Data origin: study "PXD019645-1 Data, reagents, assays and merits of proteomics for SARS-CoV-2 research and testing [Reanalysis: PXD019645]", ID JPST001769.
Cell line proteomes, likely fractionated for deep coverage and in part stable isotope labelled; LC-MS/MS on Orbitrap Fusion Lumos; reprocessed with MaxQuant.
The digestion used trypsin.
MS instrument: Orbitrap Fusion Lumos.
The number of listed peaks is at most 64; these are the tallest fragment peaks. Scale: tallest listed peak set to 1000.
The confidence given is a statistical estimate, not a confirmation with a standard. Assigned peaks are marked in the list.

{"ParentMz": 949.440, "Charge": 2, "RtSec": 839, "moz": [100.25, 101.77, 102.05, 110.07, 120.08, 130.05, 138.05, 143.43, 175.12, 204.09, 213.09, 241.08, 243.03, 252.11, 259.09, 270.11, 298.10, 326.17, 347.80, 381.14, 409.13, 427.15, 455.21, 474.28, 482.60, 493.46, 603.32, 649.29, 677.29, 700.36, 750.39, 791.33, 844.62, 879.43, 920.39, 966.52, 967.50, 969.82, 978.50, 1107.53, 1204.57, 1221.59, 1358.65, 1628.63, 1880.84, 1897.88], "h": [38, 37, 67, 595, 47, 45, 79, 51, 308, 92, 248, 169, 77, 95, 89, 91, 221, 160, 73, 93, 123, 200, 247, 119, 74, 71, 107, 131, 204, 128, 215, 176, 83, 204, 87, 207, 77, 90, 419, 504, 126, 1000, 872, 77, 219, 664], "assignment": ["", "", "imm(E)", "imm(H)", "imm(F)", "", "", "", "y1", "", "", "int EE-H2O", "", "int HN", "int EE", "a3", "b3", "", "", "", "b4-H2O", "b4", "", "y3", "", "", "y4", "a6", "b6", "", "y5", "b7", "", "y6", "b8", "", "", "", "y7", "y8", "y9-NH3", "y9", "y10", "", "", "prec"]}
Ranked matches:
1. [Gln->pyro-Glu]-QGEEIHNEVEFEWLR, 0.99
Calculated monoisotopic mass: 1896.8642 Da
Bond coverage: 11 of 14
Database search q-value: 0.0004
Order not fixed by the main ion series: Q1-E3, W13-L14